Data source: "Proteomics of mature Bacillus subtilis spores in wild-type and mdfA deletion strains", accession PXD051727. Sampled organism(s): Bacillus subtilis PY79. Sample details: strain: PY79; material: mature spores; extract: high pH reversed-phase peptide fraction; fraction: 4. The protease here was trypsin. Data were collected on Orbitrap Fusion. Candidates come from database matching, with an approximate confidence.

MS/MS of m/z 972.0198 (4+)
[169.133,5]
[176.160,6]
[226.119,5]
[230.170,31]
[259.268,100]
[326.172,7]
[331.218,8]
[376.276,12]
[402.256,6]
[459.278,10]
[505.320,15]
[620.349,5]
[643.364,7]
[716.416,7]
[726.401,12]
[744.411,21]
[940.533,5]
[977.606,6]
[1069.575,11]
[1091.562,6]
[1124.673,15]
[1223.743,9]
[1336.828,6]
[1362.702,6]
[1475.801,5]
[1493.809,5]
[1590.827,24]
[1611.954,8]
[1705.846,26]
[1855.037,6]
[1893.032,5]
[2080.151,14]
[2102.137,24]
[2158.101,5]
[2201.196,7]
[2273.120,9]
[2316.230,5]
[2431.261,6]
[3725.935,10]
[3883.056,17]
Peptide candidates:
* (+229.16)-TAGPSTPVEITGLNDVPQAGDQFLVFK(+229.16)DEK(+229.16) plus an aluminium ion in place of three protons (+23.958 Da), site not determined, probability 0.90
From protein: Translation initiation factor IF-2 (infB, P17889)
Residues: 447-476
Protein's organism: Bacillus subtilis
Precursor neutral mass: 3884.050 Da
Fragment assignments: int. AGP at 226.119; cleaved tag at 230.170; int. PVE at 326.172; b(1) at 331.218; y(1) at 376.276; b(2) at 402.256; b(3) at 459.278; y(2) at 505.320; y(3) at 620.349; b(5) at 643.364; a(6) at 716.416; b(6)-H2O at 726.401; b(6) at 744.411; b(8) at 940.533; y(4) at 977.606; b(9) at 1069.575; y(5) at 1124.673; y(6) at 1223.743; y(7) at 1336.828; y(9) at 1611.954; y(12) at 1855.037; y(14) at 2080.151